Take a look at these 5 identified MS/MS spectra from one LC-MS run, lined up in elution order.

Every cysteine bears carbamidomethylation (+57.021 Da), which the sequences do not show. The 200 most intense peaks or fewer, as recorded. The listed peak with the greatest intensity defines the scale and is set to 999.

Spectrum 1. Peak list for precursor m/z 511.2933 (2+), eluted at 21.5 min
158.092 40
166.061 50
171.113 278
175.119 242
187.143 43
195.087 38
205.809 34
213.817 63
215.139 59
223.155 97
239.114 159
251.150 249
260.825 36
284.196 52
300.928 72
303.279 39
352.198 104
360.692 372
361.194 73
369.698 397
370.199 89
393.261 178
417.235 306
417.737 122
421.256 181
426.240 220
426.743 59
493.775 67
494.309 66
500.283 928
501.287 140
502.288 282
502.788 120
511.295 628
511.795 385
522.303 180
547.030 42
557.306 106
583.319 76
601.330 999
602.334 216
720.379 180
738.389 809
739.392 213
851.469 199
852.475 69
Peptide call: GILHTPVER (98%)
Interpreted peaks: 175.119 y(1); 500.283 y(4); 601.330 y(5); 738.389 y(6); 369.698 y(6)++; 851.469 y(7); 426.240 y(7)++; 171.113 b(2); 284.196 b(3); 421.256 b(4); 522.303 b(5); 158.092 y(1)-NH3; 583.319 y(5)-H2O; 720.379 y(6)-H2O; 360.692 y(6)-H2O++; 417.235 y(7)-H2O++; 393.261 a(4); 494.309 a(5); 502.288 parent-H2O++; 511.295 parent++; 223.155 internal LH-CO; 239.114 internal HT; 251.150 internal LH; 352.198 internal LHT; 361.194 y(6)-H2O++ isotope; 370.199 y(6)++ isotope; 417.737 y(7)-H2O++ isotope; 426.743 y(7)++ isotope; 501.287 y(4) isotope; 502.788 parent-H2O++ isotope; 511.795 parent++ isotope; 602.334 y(5) isotope; 739.392 y(6) isotope; 852.475 y(7) isotope

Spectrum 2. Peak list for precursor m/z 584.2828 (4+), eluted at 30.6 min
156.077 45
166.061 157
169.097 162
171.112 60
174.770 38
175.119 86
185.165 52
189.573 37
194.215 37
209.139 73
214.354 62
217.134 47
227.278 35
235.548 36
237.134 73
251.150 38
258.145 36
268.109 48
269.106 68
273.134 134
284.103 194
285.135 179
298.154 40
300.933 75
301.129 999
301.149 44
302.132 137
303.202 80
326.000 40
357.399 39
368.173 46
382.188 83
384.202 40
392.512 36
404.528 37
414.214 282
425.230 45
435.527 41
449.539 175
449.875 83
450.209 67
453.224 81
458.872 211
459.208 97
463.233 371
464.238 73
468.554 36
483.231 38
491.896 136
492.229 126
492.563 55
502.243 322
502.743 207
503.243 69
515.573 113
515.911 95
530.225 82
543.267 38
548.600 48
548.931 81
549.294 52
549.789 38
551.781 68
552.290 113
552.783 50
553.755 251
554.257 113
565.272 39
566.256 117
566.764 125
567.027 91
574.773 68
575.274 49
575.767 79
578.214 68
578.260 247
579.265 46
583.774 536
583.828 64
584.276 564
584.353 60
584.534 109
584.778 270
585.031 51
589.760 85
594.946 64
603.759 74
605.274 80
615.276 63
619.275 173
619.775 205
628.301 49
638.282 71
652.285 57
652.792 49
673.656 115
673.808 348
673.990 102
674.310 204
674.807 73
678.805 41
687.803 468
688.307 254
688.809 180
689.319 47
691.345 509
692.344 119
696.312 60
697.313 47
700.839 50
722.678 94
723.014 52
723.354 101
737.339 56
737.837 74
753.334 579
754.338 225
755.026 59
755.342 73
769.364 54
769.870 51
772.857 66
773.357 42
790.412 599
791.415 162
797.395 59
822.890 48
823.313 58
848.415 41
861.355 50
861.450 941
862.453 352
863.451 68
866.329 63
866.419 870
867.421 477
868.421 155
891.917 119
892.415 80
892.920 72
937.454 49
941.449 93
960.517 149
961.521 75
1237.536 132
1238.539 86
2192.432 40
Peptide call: APFHVSSAHGDMHVAVIDCGVK (99%)
Interpreted peaks: 303.202 y(3); 463.233 y(4); 578.260 y(5); 691.345 y(6); 790.412 y(7); 861.450 y(8); 960.517 y(9); 549.294 y(10)++; 700.839 y(13)++; 769.364 y(14)++; 891.917 y(17)++; 594.946 y(17)+++; 941.449 y(18)++; 673.656 y(19)+++; 722.678 y(20)+++; 755.026 y(21)+++; 169.097 b(2); 453.224 b(4); 552.290 b(5); 797.395 b(8); 553.755 b(11)++; 1237.536 b(12); 619.275 b(12)++; 687.803 b(13)++; 458.872 b(13)+++; 737.339 b(14)++; 491.896 b(14)+++; 772.857 b(15)++; 515.573 b(15)+++; 548.600 b(16)+++; 298.154 b(3)-H2O; 678.805 b(13)-H2O++; 425.230 a(4); 171.112 internal VA; 209.139 internal HV-CO; 237.134 internal HV; 269.106 internal MH; 285.135 internal FH; 368.173 internal MHV; 382.188 internal PFH; 384.202 internal FHV; 459.208 b(13)+++ isotope; 464.238 y(4) isotope; 492.229 b(14)+++ isotope; 492.563 b(14)+++ 2nd isotope; 515.911 b(15)+++ isotope; 548.931 b(16)+++ isotope; 554.257 b(11)++ isotope; 579.265 y(5) isotope; 619.775 b(12)++ isotope; 673.990 y(19)+++ isotope; 688.307 b(13)++ isotope; 688.809 b(13)++ 2nd isotope; 692.344 y(6) isotope; 723.014 y(20)+++ isotope; 723.354 y(20)+++ 2nd isotope; 737.837 b(14)++ isotope; 769.870 y(14)++ isotope; 773.357 b(15)++ isotope; 791.415 y(7) isotope; 862.453 y(8) isotope; 863.451 y(8) 2nd isotope; 892.415 y(17)++ isotope; 892.920 y(17)++ 2nd isotope; 961.521 y(9) isotope; 1238.539 b(12) isotope

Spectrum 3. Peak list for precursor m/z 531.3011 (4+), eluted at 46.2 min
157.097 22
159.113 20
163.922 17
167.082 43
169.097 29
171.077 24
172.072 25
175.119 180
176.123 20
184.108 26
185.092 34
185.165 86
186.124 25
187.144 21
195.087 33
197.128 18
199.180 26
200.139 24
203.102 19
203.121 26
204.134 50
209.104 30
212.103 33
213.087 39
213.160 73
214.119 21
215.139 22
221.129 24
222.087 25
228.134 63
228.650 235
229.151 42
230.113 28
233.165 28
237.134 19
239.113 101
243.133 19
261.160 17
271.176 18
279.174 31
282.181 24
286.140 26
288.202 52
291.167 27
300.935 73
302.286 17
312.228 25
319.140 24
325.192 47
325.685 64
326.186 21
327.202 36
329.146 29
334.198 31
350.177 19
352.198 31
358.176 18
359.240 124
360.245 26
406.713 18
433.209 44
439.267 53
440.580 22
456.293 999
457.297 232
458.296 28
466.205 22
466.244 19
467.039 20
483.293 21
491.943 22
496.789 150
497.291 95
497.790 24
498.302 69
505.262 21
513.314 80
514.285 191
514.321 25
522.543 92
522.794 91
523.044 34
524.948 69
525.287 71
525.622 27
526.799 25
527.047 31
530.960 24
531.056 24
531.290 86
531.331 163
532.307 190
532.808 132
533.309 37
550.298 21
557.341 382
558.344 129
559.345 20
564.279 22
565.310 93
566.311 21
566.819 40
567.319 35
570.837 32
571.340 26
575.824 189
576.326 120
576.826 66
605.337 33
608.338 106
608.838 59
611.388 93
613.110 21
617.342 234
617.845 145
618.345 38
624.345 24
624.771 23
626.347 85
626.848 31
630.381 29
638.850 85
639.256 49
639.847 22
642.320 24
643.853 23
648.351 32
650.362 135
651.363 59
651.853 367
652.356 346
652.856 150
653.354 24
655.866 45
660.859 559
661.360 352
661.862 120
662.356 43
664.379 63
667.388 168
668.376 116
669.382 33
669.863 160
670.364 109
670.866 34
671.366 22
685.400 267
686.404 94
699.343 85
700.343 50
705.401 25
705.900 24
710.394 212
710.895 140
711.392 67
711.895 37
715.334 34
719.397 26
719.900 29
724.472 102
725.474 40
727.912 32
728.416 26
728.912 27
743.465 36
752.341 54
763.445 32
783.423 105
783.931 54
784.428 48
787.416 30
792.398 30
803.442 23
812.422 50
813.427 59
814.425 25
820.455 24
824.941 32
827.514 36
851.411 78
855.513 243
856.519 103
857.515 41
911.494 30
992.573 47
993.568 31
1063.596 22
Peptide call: RLVELLMHASTSVQTPALR (99%)
Interpreted peaks: 175.119 y(1); 288.202 y(2); 359.240 y(3); 456.293 y(4); 228.650 y(4)++; 557.341 y(5); 279.174 y(5)++; 685.400 y(6); 498.302 b(4); 611.388 b(5); 724.472 b(6); 855.513 b(7); 992.573 b(8); 496.789 b(8)++; 575.824 b(10)++; 626.347 b(11)++; 669.863 b(12)++; 719.397 b(13)++; 783.423 b(14)++; 271.176 y(2)-NH3; 439.267 y(4)-NH3; 667.388 y(6)-H2O; 668.376 y(6)-NH3; 334.198 y(6)-H2O++; 566.819 b(10)-H2O++; 617.342 b(11)-H2O++; 660.859 b(12)-H2O++; 710.394 b(13)-H2O++; 824.941 b(15)-H2O++; 827.514 a(7); 526.799 parent-H2O++++; 527.047 parent-NH3++++; 169.097 internal PA; 185.165 internal LV-CO; 200.139 internal VQ-CO; 209.104 internal HA; 212.103 internal QT-H2O; 213.160 internal LV; 215.139 internal EL-CO; 228.134 internal VQ; 230.113 internal QT; 243.133 internal EL; 282.181 internal PAL; 176.123 y(1) isotope; 229.151 y(4)++ isotope; 360.245 y(3) isotope; 457.297 y(4) isotope; 458.296 y(4) 2nd isotope; 497.291 b(8)++ isotope; 497.790 b(8)++ 2nd isotope; 558.344 y(5) isotope; 559.345 y(5) 2nd isotope; 567.319 b(10)-H2O++ isotope; 576.326 b(10)++ isotope; 576.826 b(10)++ 2nd isotope; 617.845 b(11)-H2O++ isotope; 618.345 b(11)-H2O++ 2nd isotope; 626.848 b(11)++ isotope; 661.360 b(12)-H2O++ isotope; 661.862 b(12)-H2O++ 2nd isotope; 669.382 y(6)-NH3 isotope; 670.364 b(12)++ isotope; 670.866 b(12)++ 2nd isotope; 671.366 b(12)++ 3rd isotope; 686.404 y(6) isotope; 710.895 b(13)-H2O++ isotope; 711.392 b(13)-H2O++ 2nd isotope; 711.895 b(13)-H2O++ 3rd isotope; 719.900 b(13)++ isotope; 725.474 b(6) isotope; 783.931 b(14)++ isotope; 784.428 b(14)++ 2nd isotope; 856.519 b(7) isotope; 993.568 b(8) isotope

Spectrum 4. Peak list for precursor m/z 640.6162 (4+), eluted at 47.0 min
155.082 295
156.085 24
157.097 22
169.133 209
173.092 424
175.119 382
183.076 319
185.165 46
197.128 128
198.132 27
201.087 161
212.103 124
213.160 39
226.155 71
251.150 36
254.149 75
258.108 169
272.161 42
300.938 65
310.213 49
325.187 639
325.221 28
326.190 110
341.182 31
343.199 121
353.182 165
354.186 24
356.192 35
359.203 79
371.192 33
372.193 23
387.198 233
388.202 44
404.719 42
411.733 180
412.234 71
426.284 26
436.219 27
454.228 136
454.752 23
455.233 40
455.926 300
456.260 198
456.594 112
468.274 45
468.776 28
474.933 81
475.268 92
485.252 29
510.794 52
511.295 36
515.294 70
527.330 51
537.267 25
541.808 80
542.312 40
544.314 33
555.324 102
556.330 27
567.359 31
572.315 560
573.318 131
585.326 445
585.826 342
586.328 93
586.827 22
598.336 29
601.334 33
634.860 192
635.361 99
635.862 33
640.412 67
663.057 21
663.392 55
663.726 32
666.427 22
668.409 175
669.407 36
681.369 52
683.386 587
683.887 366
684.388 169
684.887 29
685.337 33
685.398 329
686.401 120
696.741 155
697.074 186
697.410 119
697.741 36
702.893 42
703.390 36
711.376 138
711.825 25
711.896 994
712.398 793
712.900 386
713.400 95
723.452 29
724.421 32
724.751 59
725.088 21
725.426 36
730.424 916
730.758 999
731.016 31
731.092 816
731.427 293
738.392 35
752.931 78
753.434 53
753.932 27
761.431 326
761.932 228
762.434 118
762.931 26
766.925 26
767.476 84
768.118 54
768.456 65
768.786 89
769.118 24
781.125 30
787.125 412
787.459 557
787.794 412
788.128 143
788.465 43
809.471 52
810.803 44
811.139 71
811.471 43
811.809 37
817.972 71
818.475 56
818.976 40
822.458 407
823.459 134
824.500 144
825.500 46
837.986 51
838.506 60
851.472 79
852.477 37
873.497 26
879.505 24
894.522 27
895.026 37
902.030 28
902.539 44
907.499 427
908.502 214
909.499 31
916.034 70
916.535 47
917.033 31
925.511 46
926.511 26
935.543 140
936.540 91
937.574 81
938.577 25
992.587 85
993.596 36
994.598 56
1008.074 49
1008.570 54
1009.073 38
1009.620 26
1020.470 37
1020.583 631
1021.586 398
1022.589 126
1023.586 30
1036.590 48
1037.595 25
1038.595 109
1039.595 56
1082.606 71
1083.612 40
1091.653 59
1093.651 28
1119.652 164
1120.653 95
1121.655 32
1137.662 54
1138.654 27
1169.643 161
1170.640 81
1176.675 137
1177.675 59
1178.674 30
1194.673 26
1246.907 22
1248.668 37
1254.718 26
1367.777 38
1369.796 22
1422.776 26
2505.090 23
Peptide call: EAGITTRPVLVGPVSFLHLGKPDR (99%)
Interpreted peaks: 175.119 y(1); 387.198 y(3); 515.294 y(4); 572.315 y(5); 685.398 y(6); 822.458 y(7); 411.733 y(7)++; 935.543 y(8); 468.274 y(8)++; 1082.606 y(9); 541.808 y(9)++; 1169.643 y(10); 585.326 y(10)++; 634.860 y(11)++; 683.386 y(12)++; 455.926 y(12)+++; 1422.776 y(13); 711.896 y(13)++; 474.933 y(13)+++; 761.431 y(14)++; 817.972 y(15)++; 916.034 y(17)++; 663.057 y(18)+++; 696.741 y(19)+++; 730.424 y(20)+++; 768.118 y(21)+++; 787.125 y(22)+++; 810.803 y(23)+++; 201.087 b(2); 258.108 b(3); 371.192 b(4); 925.511 b(9); 1038.595 b(10); 1137.662 b(11); 702.893 y(13)-H2O++; 183.076 b(2)-H2O; 353.182 b(4)-H2O; 454.228 b(5)-H2O; 711.376 b(7)-H2O; 356.192 b(7)-H2O++; 404.719 b(8)-H2O++; 907.499 b(9)-H2O; 1020.583 b(10)-H2O; 510.794 b(10)-H2O++; 1119.652 b(11)-H2O; 1176.675 b(12)-H2O; 173.092 a(2); 343.199 a(4); 155.082 internal GP; 157.097 internal VG; 169.133 internal PV-CO; 185.165 internal VL-CO; 197.128 internal PV; 213.160 internal VL; 226.155 internal KP; 251.150 internal LH; 254.149 internal VGP; 272.161 internal GIT; 310.213 internal PVL; 341.182 internal KPD; 359.203 internal TTR; 485.252 internal SFLH; 544.314 internal PVSFL; 681.369 internal PVSFLH; 156.085 internal GP isotope; 198.132 internal PV isotope; 354.186 b(4)-H2O isotope; 388.202 y(3) isotope; 412.234 y(7)++ isotope; 455.233 b(5)-H2O isotope; 456.260 y(12)+++ isotope; 456.594 y(12)+++ 2nd isotope; 468.776 y(8)++ isotope; 475.268 y(13)+++ isotope; 511.295 b(10)-H2O++ isotope; 542.312 y(9)++ isotope; 573.318 y(5) isotope; 585.826 y(10)++ isotope; 586.328 y(10)++ 2nd isotope; 586.827 y(10)++ 3rd isotope; 635.361 y(11)++ isotope; 635.862 y(11)++ 2nd isotope; 683.887 y(12)++ isotope; 684.388 y(12)++ 2nd isotope; 684.887 y(12)++ 3rd isotope; 686.401 y(6) isotope; 697.074 y(19)+++ isotope; 697.410 y(19)+++ 2nd isotope; 697.741 y(19)+++ 3rd isotope; 703.390 y(13)-H2O++ isotope; 712.398 y(13)++ isotope; 712.900 y(13)++ 2nd isotope; 713.400 y(13)++ 3rd isotope; 730.758 y(20)+++ isotope; 731.092 y(20)+++ 2nd isotope; 731.427 y(20)+++ 3rd isotope; 761.932 y(14)++ isotope; 762.434 y(14)++ 2nd isotope; 762.931 y(14)++ 3rd isotope; 768.456 y(21)+++ isotope; 768.786 y(21)+++ 2nd isotope; 769.118 y(21)+++ 3rd isotope; 787.459 y(22)+++ isotope; 787.794 y(22)+++ 2nd isotope; 788.128 y(22)+++ 3rd isotope; 811.139 y(23)+++ isotope; 811.471 y(23)+++ 2nd isotope; 811.809 y(23)+++ 3rd isotope; 818.475 y(15)++ isotope; 818.976 y(15)++ 2nd isotope; 823.459 y(7) isotope; 908.502 b(9)-H2O isotope; 909.499 b(9)-H2O 2nd isotope; 916.535 y(17)++ isotope; 917.033 y(17)++ 2nd isotope; 926.511 b(9) isotope; 936.540 y(8) isotope; 1021.586 b(10)-H2O isotope; 1022.589 b(10)-H2O 2nd isotope; 1023.586 b(10)-H2O 3rd isotope; 1039.595 b(10) isotope; 1083.612 y(9) isotope; 1120.653 b(11)-H2O isotope; 1121.655 b(11)-H2O 2nd isotope; 1170.640 y(10) isotope; 1177.675 b(12)-H2O isotope; 1178.674 b(12)-H2O 2nd isotope

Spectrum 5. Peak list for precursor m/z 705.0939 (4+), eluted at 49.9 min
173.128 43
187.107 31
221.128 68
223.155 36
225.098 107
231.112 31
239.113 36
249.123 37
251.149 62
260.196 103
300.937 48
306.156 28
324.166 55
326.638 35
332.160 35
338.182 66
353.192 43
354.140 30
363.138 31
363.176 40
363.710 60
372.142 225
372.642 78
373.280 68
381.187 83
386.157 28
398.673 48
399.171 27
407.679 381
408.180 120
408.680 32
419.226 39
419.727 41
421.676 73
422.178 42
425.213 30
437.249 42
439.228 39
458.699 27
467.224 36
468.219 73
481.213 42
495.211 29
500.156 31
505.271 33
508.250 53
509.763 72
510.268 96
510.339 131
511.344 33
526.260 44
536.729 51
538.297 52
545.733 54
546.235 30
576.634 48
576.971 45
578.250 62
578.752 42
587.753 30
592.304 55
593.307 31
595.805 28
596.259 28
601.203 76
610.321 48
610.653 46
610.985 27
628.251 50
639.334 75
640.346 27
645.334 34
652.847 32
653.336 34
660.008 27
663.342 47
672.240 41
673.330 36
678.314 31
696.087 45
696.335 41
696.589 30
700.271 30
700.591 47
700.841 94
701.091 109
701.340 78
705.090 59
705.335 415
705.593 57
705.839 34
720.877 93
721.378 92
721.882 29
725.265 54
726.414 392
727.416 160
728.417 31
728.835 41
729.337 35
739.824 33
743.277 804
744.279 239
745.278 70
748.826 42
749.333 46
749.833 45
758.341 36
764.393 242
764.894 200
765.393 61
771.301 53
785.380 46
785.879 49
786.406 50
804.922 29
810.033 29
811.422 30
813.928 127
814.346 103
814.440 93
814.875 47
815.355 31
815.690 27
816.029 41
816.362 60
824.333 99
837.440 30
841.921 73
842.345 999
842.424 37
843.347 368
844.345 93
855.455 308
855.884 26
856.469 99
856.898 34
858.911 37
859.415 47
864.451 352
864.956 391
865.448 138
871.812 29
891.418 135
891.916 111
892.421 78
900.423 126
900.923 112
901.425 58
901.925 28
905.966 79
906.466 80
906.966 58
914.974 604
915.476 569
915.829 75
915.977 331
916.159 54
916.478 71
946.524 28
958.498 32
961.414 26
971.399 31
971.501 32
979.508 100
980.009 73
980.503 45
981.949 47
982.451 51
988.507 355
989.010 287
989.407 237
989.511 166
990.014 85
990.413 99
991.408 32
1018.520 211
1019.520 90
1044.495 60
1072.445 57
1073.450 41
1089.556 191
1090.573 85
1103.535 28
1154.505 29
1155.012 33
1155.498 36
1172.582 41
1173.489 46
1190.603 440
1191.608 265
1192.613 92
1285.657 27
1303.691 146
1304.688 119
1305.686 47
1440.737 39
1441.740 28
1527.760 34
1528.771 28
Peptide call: AATHSCDVFTTVSHITAYESEHLLK (99%)
Interpreted peaks: 260.196 y(2); 373.280 y(3); 510.339 y(4); 726.414 y(6); 363.710 y(6)++; 855.455 y(7); 1018.520 y(8); 509.763 y(8)++; 1089.556 y(9); 1190.603 y(10); 595.805 y(10)++; 1303.691 y(11); 1440.737 y(12); 720.877 y(12)++; 764.393 y(13)++; 813.928 y(14)++; 864.451 y(15)++; 576.634 y(15)+++; 914.974 y(16)++; 610.321 y(16)+++; 988.507 y(17)++; 381.187 b(4); 468.219 b(5); 628.251 b(6); 743.277 b(7); 372.142 b(7)++; 842.345 b(8); 421.676 b(8)++; 989.407 b(9); 495.211 b(9)++; 545.733 b(10)++; 596.259 b(11)++; 900.423 b(17)++; 981.949 b(18)++; 1154.505 b(21)++; 837.440 y(7)-H2O; 419.226 y(7)-H2O++; 804.922 y(14)-H2O++; 905.966 y(16)-H2O++; 979.508 y(17)-H2O++; 363.176 b(4)-H2O; 725.265 b(7)-H2O; 363.138 b(7)-H2O++; 824.333 b(8)-H2O; 971.399 b(9)-H2O; 1072.445 b(10)-H2O; 536.729 b(10)-H2O++; 1173.489 b(11)-H2O; 748.826 b(14)-H2O++; 891.418 b(17)-H2O++; 353.192 a(4); 814.346 a(8); 961.414 a(9); 700.591 parent-H2O++++; 700.841 parent-NH3++++; 705.090 parent++++; 187.107 internal VS; 221.128 internal FT-CO; 223.155 internal HI-CO; 225.098 internal HS; 231.112 internal FT-H2O; 239.113 internal TH; 249.123 internal FT; 251.149 internal HI; 306.156 internal VSH-H2O; 324.166 internal VSH; 338.182 internal SHI; 354.140 internal SEH; 425.213 internal TVSH; 437.249 internal VSHI; 439.228 internal SHIT; 467.224 internal SEHL; 500.156 internal HSCD; 372.642 b(7)++ isotope; 419.727 y(7)-H2O++ isotope; 422.178 b(8)++ isotope; 511.344 y(4) isotope; 546.235 b(10)++ isotope; 576.971 y(15)+++ isotope; 610.653 y(16)+++ isotope; 610.985 y(16)+++ 2nd isotope; 701.091 parent-NH3++++ isotope; 701.340 parent-NH3++++ 2nd isotope; 721.378 y(12)++ isotope; 721.882 y(12)++ 2nd isotope; 727.416 y(6) isotope; 728.417 y(6) 2nd isotope; 744.279 b(7) isotope; 745.278 b(7) 2nd isotope; 749.333 b(14)-H2O++ isotope; 749.833 b(14)-H2O++ 2nd isotope; 764.894 y(13)++ isotope; 765.393 y(13)++ 2nd isotope; 815.355 a(8) isotope; 843.347 b(8) isotope; 844.345 b(8) 2nd isotope; 864.956 y(15)++ isotope; 891.916 b(17)-H2O++ isotope; 892.421 b(17)-H2O++ 2nd isotope; 900.923 b(17)++ isotope; 901.425 b(17)++ 2nd isotope; 901.925 b(17)++ 3rd isotope; 906.466 y(16)-H2O++ isotope; 906.966 y(16)-H2O++ 2nd isotope; 915.476 y(16)++ isotope; 915.977 y(16)++ 2nd isotope; 916.478 y(16)++ 3rd isotope; 980.009 y(17)-H2O++ isotope; 980.503 y(17)-H2O++ 2nd isotope; 982.451 b(18)++ isotope; 989.010 y(17)++ isotope; 989.511 y(17)++ 2nd isotope; 990.014 y(17)++ 3rd isotope; 990.413 b(9) isotope; 991.408 b(9) 2nd isotope; 1019.520 y(8) isotope; 1073.450 b(10)-H2O isotope; 1155.012 b(21)++ isotope; 1191.608 y(10) isotope; 1192.613 y(10) 2nd isotope; 1304.688 y(11) isotope; 1305.686 y(11) 2nd isotope; 1441.740 y(12) isotope

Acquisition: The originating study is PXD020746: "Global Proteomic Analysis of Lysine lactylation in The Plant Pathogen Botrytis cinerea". Sample conditions: organism: Botrytis cinerea; strain: B05.10; material: mycelium; genotype: wild type; medium: YEPD; extract: anti-lactyllysine enriched tryptic peptides. Cleavage enzyme: trypsin. The fragmentation method was HCD, and the measurements were made on Q Exactive HF.